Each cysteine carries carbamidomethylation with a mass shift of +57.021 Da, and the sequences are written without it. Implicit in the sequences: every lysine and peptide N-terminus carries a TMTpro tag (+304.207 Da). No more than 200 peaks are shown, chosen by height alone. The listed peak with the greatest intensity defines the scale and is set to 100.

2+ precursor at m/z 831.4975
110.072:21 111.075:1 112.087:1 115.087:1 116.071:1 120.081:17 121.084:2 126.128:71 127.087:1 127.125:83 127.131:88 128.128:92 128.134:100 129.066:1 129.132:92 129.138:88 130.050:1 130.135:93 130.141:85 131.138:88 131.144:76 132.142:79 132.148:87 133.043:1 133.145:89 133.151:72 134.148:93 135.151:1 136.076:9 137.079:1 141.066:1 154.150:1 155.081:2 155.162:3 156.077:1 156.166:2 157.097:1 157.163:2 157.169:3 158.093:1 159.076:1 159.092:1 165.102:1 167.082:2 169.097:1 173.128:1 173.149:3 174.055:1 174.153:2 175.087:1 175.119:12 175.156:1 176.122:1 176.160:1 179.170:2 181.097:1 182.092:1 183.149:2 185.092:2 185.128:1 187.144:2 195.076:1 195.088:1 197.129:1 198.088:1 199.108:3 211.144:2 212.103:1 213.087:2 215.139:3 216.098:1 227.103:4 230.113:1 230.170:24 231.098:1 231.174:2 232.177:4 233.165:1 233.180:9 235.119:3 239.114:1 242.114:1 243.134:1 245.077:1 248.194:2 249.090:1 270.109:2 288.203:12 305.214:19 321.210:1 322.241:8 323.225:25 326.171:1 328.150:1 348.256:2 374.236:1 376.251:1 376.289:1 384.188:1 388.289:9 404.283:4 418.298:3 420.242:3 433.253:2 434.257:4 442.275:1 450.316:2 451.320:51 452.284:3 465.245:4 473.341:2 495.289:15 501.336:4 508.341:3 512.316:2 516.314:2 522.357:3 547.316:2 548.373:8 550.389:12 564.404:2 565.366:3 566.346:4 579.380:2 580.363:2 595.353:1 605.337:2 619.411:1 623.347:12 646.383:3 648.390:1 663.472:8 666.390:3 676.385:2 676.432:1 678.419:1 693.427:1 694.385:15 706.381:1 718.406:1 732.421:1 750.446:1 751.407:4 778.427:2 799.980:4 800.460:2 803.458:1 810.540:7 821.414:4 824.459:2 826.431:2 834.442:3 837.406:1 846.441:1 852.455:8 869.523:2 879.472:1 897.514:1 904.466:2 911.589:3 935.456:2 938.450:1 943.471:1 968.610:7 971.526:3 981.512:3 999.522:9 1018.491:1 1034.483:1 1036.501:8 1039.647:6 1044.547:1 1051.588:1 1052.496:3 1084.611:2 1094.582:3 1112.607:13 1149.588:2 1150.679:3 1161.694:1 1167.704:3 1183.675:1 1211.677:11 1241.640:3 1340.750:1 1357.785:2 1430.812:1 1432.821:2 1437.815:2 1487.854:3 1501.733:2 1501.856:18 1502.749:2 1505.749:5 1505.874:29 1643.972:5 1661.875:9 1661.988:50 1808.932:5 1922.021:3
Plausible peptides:
* W(+3.99)QAGTFLVK: probable, 90%
Molecular formula: C66[13C]14H126N14[15N]4O19
Monoisotopic mass: 1660.9798 Da
Mass error: +0.4 ppm
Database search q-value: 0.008
Taxon: Python bivittatus
Precursor neutral mass: 1660.980 Da
Peak assignments:
| m/z | ion |
|---|---|
| 451.320 | y1 |
| 550.389 | y2 |
| 663.472 | y3 |
| 810.540 | y4 |
| 911.589 | y5 |
| 968.610 | y6 |
| 1039.647 | y7 |
| 1167.704 | y8 |
| 495.289 | b1 |
| 623.347 | b2 |
| 694.385 | b3 |
| 751.407 | b4 |
| 852.455 | b5 |
| 999.522 | b6 |
| 1112.607 | b7 |
| 1211.677 | b8 |
| 1150.679 | y8-NH3 |
| 605.337 | b2-H2O |
| 834.442 | b5-H2O |
| 981.512 | b6-H2O |
| 595.353 | a2 |
| 666.390 | a3 |
| 824.459 | a5 |
| 971.526 | a6 |
| 1084.611 | a7 |
| 1183.675 | a8 |
| 1661.988 | precursor |
| 212.103 | AGT-H2O internal |
| 230.113 | AGT internal |
| 120.081 | Imm-F |
| 159.092 | Imm-W |
| 305.214 | intact tag |
| 126.128 | reporter |
| 127.125 | reporter |
| 127.131 | reporter |
| 128.128 | reporter |
| 128.134 | reporter |
| 129.132 | reporter |
| 129.138 | reporter |
| 130.135 | reporter |
| 130.141 | reporter |
| 131.138 | reporter |
| 131.144 | reporter |
| 132.142 | reporter |
| 132.148 | reporter |
| 133.145 | reporter |
| 133.151 | reporter |
| 134.148 | reporter |
| 135.151 | reporter |
| 121.084 | Imm-F M+1 |

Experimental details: Sample organism: Python bivittatus. Sample details: material: heart ventricle tissue; mixed: pooled feeding timepoints (TMT multiplex). Cleavage enzyme: trypsin. Spectrometer: Q Exactive HF-X. Peaks come from MaxQuant's processed lists, in which most multiply charged fragments are given as 1+.